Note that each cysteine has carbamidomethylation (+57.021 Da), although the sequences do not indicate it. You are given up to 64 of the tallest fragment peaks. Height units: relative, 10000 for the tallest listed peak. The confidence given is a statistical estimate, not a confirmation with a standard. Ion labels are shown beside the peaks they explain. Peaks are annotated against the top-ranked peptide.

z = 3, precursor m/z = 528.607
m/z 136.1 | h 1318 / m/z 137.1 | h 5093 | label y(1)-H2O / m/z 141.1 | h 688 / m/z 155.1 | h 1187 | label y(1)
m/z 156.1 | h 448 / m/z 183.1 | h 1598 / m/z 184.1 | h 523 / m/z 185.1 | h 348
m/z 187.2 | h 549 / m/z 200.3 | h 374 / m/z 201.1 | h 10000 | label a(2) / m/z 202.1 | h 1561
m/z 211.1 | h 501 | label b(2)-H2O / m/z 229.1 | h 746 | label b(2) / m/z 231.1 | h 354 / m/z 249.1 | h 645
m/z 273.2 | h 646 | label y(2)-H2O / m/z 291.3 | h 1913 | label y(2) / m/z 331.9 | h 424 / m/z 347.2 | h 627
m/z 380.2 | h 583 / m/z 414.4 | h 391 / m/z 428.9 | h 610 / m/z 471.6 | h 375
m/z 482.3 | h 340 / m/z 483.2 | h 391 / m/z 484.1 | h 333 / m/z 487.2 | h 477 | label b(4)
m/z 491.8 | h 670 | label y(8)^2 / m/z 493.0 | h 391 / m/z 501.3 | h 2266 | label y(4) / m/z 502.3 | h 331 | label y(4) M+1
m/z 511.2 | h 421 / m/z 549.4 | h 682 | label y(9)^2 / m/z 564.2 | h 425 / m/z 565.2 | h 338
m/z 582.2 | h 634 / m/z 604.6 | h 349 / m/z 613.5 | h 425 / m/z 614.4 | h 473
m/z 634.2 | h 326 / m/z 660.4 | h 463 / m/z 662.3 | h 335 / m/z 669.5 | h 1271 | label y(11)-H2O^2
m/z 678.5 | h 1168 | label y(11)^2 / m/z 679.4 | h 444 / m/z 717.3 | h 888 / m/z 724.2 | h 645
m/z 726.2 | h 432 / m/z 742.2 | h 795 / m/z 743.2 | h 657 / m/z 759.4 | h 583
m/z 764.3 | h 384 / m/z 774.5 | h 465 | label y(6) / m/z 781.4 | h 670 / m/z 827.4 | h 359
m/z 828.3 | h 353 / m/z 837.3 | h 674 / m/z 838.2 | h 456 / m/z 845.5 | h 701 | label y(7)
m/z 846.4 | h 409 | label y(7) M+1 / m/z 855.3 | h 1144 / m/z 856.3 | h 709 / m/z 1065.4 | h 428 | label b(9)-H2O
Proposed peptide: DLEEDHACIPIK[+8.0142]K[+8.0142], very strong
Mods: a heavy SILAC label on K12 and a heavy SILAC label on K13
Formula: C55[13C]12H110N14[15N]4O23S
Monoisotopic mass: 1582.7996 Da
Organism: Homo sapiens
Neutral mass: 1582.799 Da

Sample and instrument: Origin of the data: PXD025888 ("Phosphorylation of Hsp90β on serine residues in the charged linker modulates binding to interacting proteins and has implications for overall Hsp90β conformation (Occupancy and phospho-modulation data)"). The sample was taken from Homo sapiens. Hsp90β immunopurified, SDS-PAGE, trypsin/LysC digestion, SILAC heavy reference mixed 1:1; or miST digestion with TiO2 phosphopeptide enrichment. Orbitrap Fusion, nanoLC C18, PRM or DDA. For these measurements the instrument was Orbitrap Fusion. Expect fragment mass errors of up to 0.5 m/z.